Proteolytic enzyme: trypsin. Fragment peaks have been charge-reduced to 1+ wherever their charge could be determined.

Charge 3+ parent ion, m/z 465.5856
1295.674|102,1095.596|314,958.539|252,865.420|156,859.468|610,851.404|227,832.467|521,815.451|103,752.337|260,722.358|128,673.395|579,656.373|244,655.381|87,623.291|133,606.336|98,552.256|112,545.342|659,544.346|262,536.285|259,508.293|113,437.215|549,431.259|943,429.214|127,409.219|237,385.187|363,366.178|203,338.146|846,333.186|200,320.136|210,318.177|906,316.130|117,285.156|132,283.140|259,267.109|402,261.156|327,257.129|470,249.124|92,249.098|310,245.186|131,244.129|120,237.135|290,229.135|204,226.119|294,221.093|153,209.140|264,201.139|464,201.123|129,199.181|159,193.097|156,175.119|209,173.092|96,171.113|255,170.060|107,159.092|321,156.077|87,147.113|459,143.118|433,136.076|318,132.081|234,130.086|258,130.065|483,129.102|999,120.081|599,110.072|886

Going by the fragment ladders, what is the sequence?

Given a precursor m/z of 465.5856 and a charge of 3+, the neutral mass equals 1393.735 Da.

y ladder (C-terminus first), start = water + proton (19.018):
y1 147.113: +128.095 = K
y2 261.156: +114.043 = N
y3 318.177: +57.021 = G
y4 431.259: +113.082 = L/I
y5 544.346: +113.087 = L/I
y7 859.468: +315.122 = a gap that could be E + W
y8 958.539: +99.071 = V
y9 1095.596: +137.057 = H
y11 1295.674: +200.078 = a gap that could be A + E
Subtract the last y ion from the whole peptide (MH+): 99.07 = V

b ions read from the N-terminal end; the starting point is a proton (1.007):
b2 171.113: +170.106 = a gap that could be A + V, or G + L/I
b4 437.215: +266.102 = a gap that could be E + H
b5 536.285: +99.070 = V
b6 722.358: +186.073 = W
b7 851.404: +129.046 = E

Between the cleavages of b 171.113 and y 1295.674, by the precursor mass: 71.04 = A
Between the cleavages of b 171.113 and y 1095.596, by the precursor mass: 129.04 = E

Peptide matched to the spectrum: VAEHVWELLGNK, computed mass 1393.735 Da. These steps cannot tell L from I.

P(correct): 99%
Matched peaks: [(129.102, "y1-H2O"), (431.259, "y4"), (318.177, "y3"), (110.072, "H immonium"), (338.146, "int. AEH"), (859.468, "y7"), (437.215, "b4"), (147.113, "y1"), (143.118, "a2"), (267.109, "int. EH"), (261.156, "y2"), (159.092, "W immonium"), (1095.596, "y9"), (249.098, "int. EH-H2O"), (237.135, "int. HV"), (209.140, "int. HV-CO"), (544.346, "y5"), (536.285, "b5"), (130.086, "y1-NH3"), (171.113, "b2"), (958.539, "y8"), (409.219, "a4"), (851.404, "b7"), (320.136, "int. AEH-H2O"), (366.178, "int. EHV"), (285.156, "int. LGN"), (722.358, "b6"), (429.214, "int. WEL"), (244.129, "y2-NH3"), (316.130, "int. WE"), (552.256, "int. EHVW"), (1295.674, "y11"), (655.381, "y6-H2O")]